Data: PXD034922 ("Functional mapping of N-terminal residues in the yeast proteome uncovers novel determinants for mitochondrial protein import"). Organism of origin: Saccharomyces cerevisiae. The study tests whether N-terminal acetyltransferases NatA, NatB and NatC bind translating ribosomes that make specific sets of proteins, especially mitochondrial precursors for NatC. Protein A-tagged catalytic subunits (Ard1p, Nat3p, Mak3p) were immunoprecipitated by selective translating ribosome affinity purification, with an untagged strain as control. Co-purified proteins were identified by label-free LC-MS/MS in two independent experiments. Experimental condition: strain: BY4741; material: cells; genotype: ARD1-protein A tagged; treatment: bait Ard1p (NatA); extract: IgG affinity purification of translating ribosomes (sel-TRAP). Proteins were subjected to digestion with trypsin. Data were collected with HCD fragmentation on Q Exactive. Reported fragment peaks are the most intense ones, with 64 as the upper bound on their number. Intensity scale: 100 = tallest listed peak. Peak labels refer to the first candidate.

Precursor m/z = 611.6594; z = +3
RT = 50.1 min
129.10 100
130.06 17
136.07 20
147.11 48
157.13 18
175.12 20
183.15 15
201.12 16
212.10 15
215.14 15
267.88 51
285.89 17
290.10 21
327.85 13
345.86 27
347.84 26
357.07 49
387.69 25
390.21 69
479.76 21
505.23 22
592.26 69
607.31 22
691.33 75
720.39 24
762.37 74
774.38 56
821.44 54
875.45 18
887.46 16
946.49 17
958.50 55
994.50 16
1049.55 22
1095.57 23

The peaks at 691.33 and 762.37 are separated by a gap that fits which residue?
The step is 71.04; alanine (A) has residue mass 71.04 and matches it.

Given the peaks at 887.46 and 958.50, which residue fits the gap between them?
gap=71.04; residue=alanine (A); residue mass=71.04

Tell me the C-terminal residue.
It is arginine (R).

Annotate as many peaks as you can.
175.12 is y1 +R; 390.21 is y4 +GAS; 505.23 is y5 +N[Deamidated]; 592.26 is y6 +S; 691.33 is y7 +V; 762.37 is y8 +A; 875.45 is y9 +L; 946.49 is y10 +A; 774.38 is b8; 387.69 is b8++; 887.46 is b9 +L; 958.50 is b10 +A; 479.76 is b10++; 212.10 is int(PN)

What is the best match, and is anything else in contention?
HSGPLPNALALAVSN[Deamidated]GASR, secure

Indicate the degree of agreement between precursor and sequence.
The computed m/z is 611.6586; the error is therefore +1.3 ppm.

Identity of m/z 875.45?
m/z 875.45 = y9; the last 9 residues (LAVSNGASR), charge 1+.

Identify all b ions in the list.
b8, b9 and b10.